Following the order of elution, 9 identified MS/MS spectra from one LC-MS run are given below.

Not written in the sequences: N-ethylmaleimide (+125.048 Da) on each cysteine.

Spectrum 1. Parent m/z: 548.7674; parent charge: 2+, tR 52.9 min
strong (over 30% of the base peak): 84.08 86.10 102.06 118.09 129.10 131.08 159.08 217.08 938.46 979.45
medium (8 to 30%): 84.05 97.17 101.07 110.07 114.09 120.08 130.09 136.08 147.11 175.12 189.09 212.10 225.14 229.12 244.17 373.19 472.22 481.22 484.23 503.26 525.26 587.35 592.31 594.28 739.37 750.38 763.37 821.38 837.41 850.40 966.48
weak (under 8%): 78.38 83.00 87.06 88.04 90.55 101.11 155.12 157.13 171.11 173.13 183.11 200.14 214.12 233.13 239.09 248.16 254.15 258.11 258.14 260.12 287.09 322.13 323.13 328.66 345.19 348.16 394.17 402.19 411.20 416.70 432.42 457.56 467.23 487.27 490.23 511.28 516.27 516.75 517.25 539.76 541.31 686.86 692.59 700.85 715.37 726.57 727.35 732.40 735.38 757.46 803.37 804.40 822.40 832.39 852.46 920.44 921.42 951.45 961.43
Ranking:
- SATSRPYSEV	99%
Backbone bonds with an ion: 7 of 9; Organism: Drosophila melanogaster
Peaks accounted for: 118.09 (y1+) | 594.28 (y5+) | 750.38 (y6+) | 837.41 (y7+) | 938.46 (y8+) | 159.08 (b2+) | 260.12 (b3+) | 503.26 (b5+) | 763.37 (b7+) | 850.40 (b8+) | 979.45 (b9+) | 490.23 (b9++) | 229.12 (y2-H2O+) | 920.44 (y8-H2O+) | 373.19 (b7-H2O++) | 832.39 (b8-H2O+) | 416.70 (b8-H2O++) | 961.43 (b9-H2O+) | 481.22 (b9-H2O++) | 131.08 (a2+) | 735.38 (a7+) | 951.45 (a9+) | 539.76 (precursor-H2O++) | 345.19 (TSR internal) | 348.16 (PYS internal) | 84.05 (imm E-H2O) | 102.06 (imm E) | 136.08 (imm Y)

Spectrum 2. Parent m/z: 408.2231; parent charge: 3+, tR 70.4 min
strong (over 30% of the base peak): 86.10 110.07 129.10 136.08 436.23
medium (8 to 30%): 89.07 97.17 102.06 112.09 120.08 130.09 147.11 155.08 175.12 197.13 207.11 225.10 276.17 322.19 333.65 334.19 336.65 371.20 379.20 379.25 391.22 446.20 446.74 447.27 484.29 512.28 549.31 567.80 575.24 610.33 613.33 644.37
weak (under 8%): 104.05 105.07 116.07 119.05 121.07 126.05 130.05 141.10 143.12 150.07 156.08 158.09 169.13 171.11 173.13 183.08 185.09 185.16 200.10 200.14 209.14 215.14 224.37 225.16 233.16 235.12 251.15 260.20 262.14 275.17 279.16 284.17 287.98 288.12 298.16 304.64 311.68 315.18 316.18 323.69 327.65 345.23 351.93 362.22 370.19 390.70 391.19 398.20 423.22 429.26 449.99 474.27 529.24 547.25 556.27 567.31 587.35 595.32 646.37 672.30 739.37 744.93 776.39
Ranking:
- HPVLYELSHK	99%
Backbone bonds with an ion: 8 of 9; Organism: Drosophila melanogaster
Peaks accounted for: 147.11 (y1+) | 284.17 (y2+) | 371.20 (y3+) | 484.29 (y4+) | 613.33 (y5+) | 776.39 (y6+) | 235.12 (b2+) | 334.19 (b3+) | 447.27 (b4+) | 610.33 (b5+) | 739.37 (b6+) | 370.19 (b6++) | 129.10 (y1-H2O+) | 130.09 (y1-NH3+) | 595.32 (y5-H2O+) | 298.16 (y5-H2O++) | 316.18 (b3-H2O+) | 429.26 (b4-H2O+) | 169.13 (PV-CO internal) | 197.13 (PV internal) | 225.10 (SH internal) | 86.10 (imm L/I) | 102.06 (imm E) | 110.07 (imm H) | 136.08 (imm Y)

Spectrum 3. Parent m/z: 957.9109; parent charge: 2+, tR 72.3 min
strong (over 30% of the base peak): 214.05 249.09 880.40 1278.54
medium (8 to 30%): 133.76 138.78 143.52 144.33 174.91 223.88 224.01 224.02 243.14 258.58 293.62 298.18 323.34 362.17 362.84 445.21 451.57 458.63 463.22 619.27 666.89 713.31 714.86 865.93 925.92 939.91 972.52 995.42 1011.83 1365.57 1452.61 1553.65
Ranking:
- TM(+15.99)LTSSPGEDPECHAAK	90%
Backbone bonds with an ion: 7 of 16; Organism: Drosophila melanogaster
Peaks accounted for: 880.40 (y7+) | 995.42 (y8+) | 1278.54 (y11+) | 1365.57 (y12+) | 1452.61 (y13+) | 1553.65 (y14+) | 249.09 (b2+) | 362.17 (b3+) | 463.22 (b4+) | 298.18 (b3-CH4SO+) | 445.21 (b4-H2O+) | 619.27 (b6-H2O+) | 925.92 (precursor-CH4SO++)

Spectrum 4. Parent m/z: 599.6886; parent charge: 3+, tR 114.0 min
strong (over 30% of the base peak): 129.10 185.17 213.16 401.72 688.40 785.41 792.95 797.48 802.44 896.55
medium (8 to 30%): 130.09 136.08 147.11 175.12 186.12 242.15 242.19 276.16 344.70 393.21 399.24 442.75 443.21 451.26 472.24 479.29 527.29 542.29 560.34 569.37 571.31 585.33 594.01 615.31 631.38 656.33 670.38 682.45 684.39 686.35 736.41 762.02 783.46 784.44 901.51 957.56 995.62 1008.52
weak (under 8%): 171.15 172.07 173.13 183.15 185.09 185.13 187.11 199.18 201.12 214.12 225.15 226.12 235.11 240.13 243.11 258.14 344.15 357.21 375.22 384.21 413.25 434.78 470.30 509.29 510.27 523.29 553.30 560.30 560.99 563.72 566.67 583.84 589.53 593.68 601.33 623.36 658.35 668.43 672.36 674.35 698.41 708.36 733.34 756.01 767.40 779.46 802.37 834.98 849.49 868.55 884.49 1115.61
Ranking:
- VLLKDIDVVNGAGKVEK	99%
Backbone bonds with an ion: 15 of 16; Organism: Drosophila melanogaster
Peaks accounted for: 147.11 (y1+) | 276.16 (y2+) | 375.22 (y3+) | 560.34 (y5+) | 631.38 (y6+) | 688.40 (y7+) | 344.70 (y7++) | 802.44 (y8+) | 401.72 (y8++) | 901.51 (y9+) | 451.26 (y9++) | 1115.61 (y11+) | 672.36 (y13++) | 736.41 (y14++) | 792.95 (y15++) | 849.49 (y16++) | 566.67 (y16+++) | 213.16 (b2+) | 569.37 (b5+) | 682.45 (b6+) | 797.48 (b7+) | 399.24 (b7++) | 896.55 (b8+) | 995.62 (b9+) | 583.84 (b11++) | 129.10 (y1-H2O+) | 130.09 (y1-NH3+) | 258.14 (y2-H2O+) | 357.21 (y3-H2O+) | 785.41 (y8-NH3+) | 393.21 (y8-NH3++) | 884.49 (y9-NH3+) | 442.75 (y9-NH3++) | 779.46 (b7-H2O+) | 185.17 (a2+) | 868.55 (a8+) | 593.68 (precursor-H2O+++) | 594.01 (precursor-NH3+++) | 172.07 (NG internal) | 186.12 (GK internal) | 214.12 (VN internal) | 242.19 (LK internal) | 243.11 (NGA internal) | 344.15 (DID internal) | 443.21 (DIDV internal) | 470.30 (LLKD internal) | 472.24 (KDID internal)

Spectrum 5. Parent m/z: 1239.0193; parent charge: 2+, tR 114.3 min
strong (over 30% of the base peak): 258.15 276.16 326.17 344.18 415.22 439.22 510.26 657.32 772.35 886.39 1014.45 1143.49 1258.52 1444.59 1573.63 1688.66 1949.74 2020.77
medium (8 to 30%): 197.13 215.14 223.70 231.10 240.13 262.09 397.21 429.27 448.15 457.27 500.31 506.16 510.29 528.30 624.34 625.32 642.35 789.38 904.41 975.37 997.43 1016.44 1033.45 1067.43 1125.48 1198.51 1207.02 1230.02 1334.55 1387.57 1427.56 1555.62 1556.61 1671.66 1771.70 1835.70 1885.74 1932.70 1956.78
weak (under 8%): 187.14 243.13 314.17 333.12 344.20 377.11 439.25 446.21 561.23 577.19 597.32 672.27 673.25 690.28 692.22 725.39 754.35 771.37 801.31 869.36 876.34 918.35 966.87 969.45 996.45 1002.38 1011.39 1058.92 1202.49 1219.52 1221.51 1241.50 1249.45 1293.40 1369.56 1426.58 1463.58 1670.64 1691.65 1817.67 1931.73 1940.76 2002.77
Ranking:
- LTELANM(+15.99)DEGEDEQNDFAYEK	99%
Backbone bonds with an ion: 18 of 20; Organism: Drosophila melanogaster
Peaks accounted for: 276.16 (y2+) | 439.22 (y3+) | 510.26 (y4+) | 657.32 (y5+) | 772.35 (y6+) | 886.39 (y7+) | 1014.45 (y8+) | 1143.49 (y9+) | 1258.52 (y10+) | 1387.57 (y11+) | 1444.59 (y12+) | 1573.63 (y13+) | 1688.66 (y14+) | 1835.70 (y15+) | 918.35 (y15++) | 1949.74 (y16+) | 975.37 (y16++) | 2020.77 (y17+) | 1067.43 (y18++) | 215.14 (b2+) | 344.18 (b3+) | 457.27 (b4+) | 528.30 (b5+) | 642.35 (b6+) | 789.38 (b7+) | 904.41 (b8+) | 1033.45 (b9+) | 1219.52 (b11+) | 1334.55 (b12+) | 1463.58 (b13+) | 258.15 (y2-H2O+) | 754.35 (y6-H2O+) | 869.36 (y7-NH3+) | 996.45 (y8-H2O+) | 997.43 (y8-NH3+) | 1125.48 (y9-H2O+) | 1241.50 (y10-NH3+) | 1369.56 (y11-H2O+) | 1426.58 (y12-H2O+) | 1427.56 (y12-NH3+) | 1555.62 (y13-H2O+) | 1556.61 (y13-NH3+) | 1670.64 (y14-H2O+) | 1771.70 (y15-CH4SO+) | 1817.67 (y15-H2O+) | 1885.74 (y16-CH4SO+) | 1931.73 (y16-H2O+) | 1932.70 (y16-NH3+) | 1956.78 (y17-CH4SO+) | 2002.77 (y17-H2O+) | 1002.38 (y17-NH3++) | 1058.92 (y18-NH3++) | 197.13 (b2-H2O+) | 326.17 (b3-H2O+) | 439.25 (b4-H2O+) | 510.29 (b5-H2O+) | 624.34 (b6-H2O+) | 625.32 (b6-NH3+) | 725.39 (b7-CH4SO+) | 771.37 (b7-H2O+) | 969.45 (b9-CH4SO+) | 1202.49 (b11-NH3+) | 187.14 (a2+) | 429.27 (a4+) | 500.31 (a5+) | 1207.02 (precursor-CH4SO++) | 1230.02 (precursor-H2O++) | 231.10 (TE internal) | 243.13 (EL internal) | 262.09 (NM(+15.99) internal) | 314.17 (ELA internal) | 333.12 (ANM(+15.99) internal) | 377.11 (NM(+15.99)D internal) | 415.22 (TELA internal) | 446.21 (LANM(+15.99) internal) | 448.15 (ANM(+15.99)D internal) | 506.16 (NM(+15.99)DE internal)

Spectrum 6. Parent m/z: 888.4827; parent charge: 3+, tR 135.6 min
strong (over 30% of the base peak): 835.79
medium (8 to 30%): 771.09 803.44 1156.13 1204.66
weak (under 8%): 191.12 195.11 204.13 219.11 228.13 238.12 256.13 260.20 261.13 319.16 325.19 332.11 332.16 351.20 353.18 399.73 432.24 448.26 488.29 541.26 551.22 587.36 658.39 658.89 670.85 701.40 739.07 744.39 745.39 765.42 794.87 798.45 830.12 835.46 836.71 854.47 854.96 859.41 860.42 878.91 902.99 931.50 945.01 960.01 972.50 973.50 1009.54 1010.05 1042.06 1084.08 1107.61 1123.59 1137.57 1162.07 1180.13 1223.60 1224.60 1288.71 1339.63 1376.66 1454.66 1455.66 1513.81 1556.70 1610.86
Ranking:
- GTPPPPVVGGPPPPQGSGSPRPLNYLK	90%
Backbone bonds with an ion: 13 of 26
Peaks accounted for: 260.20 (y2+) | 1288.71 (y12+) | 1513.81 (y14+) | 1610.86 (y15+) | 854.47 (y16++) | 902.99 (y17++) | 931.50 (y18++) | 960.01 (y19++) | 1009.54 (y20++) | 1107.61 (y22++) | 1156.13 (y23++) | 1204.66 (y24++) | 803.44 (y24+++) | 835.79 (y25+++) | 256.13 (b3+) | 353.18 (b4+) | 238.12 (b3-H2O+) | 228.13 (a3+) | 325.19 (a4+) | 854.96 (y16++ isotope) | 1010.05 (y20++ isotope)

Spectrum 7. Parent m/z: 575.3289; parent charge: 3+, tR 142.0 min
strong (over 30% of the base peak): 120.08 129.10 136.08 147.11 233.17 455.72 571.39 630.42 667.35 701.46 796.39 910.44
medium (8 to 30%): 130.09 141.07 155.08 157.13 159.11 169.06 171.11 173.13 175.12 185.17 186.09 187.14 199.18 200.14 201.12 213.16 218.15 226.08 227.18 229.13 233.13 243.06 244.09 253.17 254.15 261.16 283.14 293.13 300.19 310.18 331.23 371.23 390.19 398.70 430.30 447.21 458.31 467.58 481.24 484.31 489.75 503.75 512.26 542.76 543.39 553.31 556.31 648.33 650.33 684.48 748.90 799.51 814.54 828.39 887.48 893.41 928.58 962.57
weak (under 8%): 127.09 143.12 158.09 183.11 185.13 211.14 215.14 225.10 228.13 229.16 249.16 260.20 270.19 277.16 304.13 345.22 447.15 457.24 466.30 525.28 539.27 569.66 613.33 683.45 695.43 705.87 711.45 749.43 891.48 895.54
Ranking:
- LRGPENENLASIVLAK	99%
Backbone bonds with an ion: 12 of 15
Peaks accounted for: 147.11 (y1+) | 218.15 (y2+) | 331.23 (y3+) | 430.30 (y4+) | 543.39 (y5+) | 630.42 (y6+) | 701.46 (y7+) | 814.54 (y8+) | 928.58 (y9+) | 270.19 (b2+) | 553.31 (b5+) | 277.16 (b5++) | 667.35 (b6+) | 796.39 (b7+) | 398.70 (b7++) | 910.44 (b8+) | 455.72 (b8++) | 512.26 (b9++) | 129.10 (y1-H2O+) | 130.09 (y1-NH3+) | 200.14 (y2-H2O+) | 201.12 (y2-NH3+) | 683.45 (y7-H2O+) | 253.17 (b2-NH3+) | 127.09 (b2-NH3++) | 650.33 (b6-NH3+) | 390.19 (b7-NH3++) | 893.41 (b8-NH3+) | 447.21 (b8-NH3++) | 503.75 (b9-NH3++) | 539.27 (b10-NH3++) | 569.66 (precursor-NH3+++) | 155.08 (GP internal) | 157.13 (LA-CO internal) | 185.13 (LA internal) | 185.17 (IV-CO internal) | 213.16 (IV internal) | 226.08 (EN-H2O internal) | 228.13 (NL internal) | 244.09 (EN internal) | 300.19 (SIV internal) | 371.23 (ASIV internal)

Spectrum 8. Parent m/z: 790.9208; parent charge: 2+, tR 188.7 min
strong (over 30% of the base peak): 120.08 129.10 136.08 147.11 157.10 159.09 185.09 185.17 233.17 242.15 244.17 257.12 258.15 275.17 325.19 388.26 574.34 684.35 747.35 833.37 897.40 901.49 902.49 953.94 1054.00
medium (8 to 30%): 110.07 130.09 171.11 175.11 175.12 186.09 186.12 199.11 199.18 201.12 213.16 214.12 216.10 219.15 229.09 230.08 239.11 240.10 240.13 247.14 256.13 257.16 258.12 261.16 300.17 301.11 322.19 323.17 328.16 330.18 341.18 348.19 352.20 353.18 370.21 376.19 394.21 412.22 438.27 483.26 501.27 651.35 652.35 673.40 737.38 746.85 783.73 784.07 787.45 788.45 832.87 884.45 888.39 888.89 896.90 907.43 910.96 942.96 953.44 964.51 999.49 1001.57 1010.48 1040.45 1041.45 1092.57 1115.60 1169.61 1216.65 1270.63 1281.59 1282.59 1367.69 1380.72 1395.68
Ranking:
- FVELQAEINNYLK	90%
Backbone bonds with an ion: 6 of 12
Peaks accounted for: 147.11 (y1+) | 651.35 (y5+) | 964.51 (y8+) | 1092.57 (y9+) | 247.14 (b2+) | 376.19 (b3+) | 129.10 (y1-H2O+) | 130.09 (y1-NH3+) | 219.15 (a2+) | 348.19 (a3+) | 120.08 (imm F) | 136.08 (imm Y)
Apparently also in the isolation window: LVPTGLDFGVEGFTK (2+, m/z 790.42): 213.16 (b2+) | 737.38 (y7+) | 884.45 (y8+) | 1270.63 (y12+) | 1367.69 (y13+)

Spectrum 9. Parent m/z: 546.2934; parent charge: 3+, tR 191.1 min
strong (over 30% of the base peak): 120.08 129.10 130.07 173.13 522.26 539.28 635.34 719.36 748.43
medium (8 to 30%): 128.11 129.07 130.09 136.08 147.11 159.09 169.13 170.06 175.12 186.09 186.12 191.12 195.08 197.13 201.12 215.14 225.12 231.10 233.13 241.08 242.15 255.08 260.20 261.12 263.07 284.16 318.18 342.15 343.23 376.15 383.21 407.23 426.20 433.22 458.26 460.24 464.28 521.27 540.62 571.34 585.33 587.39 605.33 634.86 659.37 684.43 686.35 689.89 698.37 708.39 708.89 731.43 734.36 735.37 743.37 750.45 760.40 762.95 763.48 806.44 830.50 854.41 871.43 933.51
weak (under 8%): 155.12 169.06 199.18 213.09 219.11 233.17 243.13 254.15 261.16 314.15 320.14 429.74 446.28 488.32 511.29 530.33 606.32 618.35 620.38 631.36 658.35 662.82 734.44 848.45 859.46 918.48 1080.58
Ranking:
- EEGKLFGQLLDM(+15.99)LK	99%
Backbone bonds with an ion: 9 of 13; Organism: Drosophila melanogaster
Peaks accounted for: 147.11 (y1+) | 260.20 (y2+) | 407.23 (y3+) | 522.26 (y4+) | 635.34 (y5+) | 318.18 (y5++) | 748.43 (y6+) | 933.51 (y8+) | 1080.58 (y9+) | 689.89 (y12++) | 129.10 (y1-H2O+) | 130.09 (y1-NH3+) | 343.23 (y3-CH4SO+) | 458.26 (y4-CH4SO+) | 571.34 (y5-CH4SO+) | 684.43 (y6-CH4SO+) | 859.46 (y7-NH3+) | 429.74 (y7-H2O++) | 241.08 (b2-H2O+) | 426.20 (b4-H2O+) | 539.28 (b5-H2O+) | 686.35 (b6-H2O+) | 743.37 (b7-H2O+) | 871.43 (b8-H2O+) | 231.10 (a2+) | 376.15 (LDM(+15.99) internal) | 446.28 (GKLF internal) | 120.08 (imm F)

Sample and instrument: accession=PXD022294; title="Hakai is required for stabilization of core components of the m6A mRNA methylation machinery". The material is from Drosophila melanogaster. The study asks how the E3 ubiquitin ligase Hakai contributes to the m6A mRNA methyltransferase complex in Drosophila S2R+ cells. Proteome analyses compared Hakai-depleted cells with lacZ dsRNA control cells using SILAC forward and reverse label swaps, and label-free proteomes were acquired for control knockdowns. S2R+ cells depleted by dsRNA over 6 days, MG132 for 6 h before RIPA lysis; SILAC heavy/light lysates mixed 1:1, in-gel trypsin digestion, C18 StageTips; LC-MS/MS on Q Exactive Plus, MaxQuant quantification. Sample conditions: strain: S2R+; material: cells; genotype: control knockdown (lacZ dsRNA). The sample was digested using trypsin. Fragmentation by HCD; spectra measured on Q Exactive Plus.